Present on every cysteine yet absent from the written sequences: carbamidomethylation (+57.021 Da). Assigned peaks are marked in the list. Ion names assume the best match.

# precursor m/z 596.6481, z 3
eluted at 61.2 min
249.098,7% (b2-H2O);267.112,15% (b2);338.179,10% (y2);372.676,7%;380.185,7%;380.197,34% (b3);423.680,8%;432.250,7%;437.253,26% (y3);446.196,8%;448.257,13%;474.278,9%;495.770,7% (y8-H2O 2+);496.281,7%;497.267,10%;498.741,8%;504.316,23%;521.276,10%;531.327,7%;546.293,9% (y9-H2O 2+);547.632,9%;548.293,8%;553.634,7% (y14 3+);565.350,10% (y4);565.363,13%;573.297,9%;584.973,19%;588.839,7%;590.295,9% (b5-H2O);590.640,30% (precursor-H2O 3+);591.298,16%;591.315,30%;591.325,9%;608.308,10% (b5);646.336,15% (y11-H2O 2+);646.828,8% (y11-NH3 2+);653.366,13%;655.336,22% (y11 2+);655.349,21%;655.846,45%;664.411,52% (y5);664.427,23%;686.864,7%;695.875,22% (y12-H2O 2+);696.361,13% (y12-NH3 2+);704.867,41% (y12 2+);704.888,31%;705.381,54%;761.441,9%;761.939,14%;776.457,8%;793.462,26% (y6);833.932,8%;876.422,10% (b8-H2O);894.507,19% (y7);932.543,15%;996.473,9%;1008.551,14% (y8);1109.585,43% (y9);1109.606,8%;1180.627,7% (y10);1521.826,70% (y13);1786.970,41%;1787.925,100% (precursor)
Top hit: EHLVEATNTEVKVYR [0.99]
Mods: none; Formula: C78H126N22O26; Monoisotopic mass: 1786.9214 Da; Precursor mass error: +0.6 ppm; Cleavages seen: 13 of 14; Order taken from the database: Y14-R15

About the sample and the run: The sample was taken from Chryseobacterium nematophagum. Sample details: material: culture supernatant (secreted proteins); genotype: wild type; time: overnight culture; extract: TCA precipitation. Protease: trypsin. Acquired on timsTOF HT.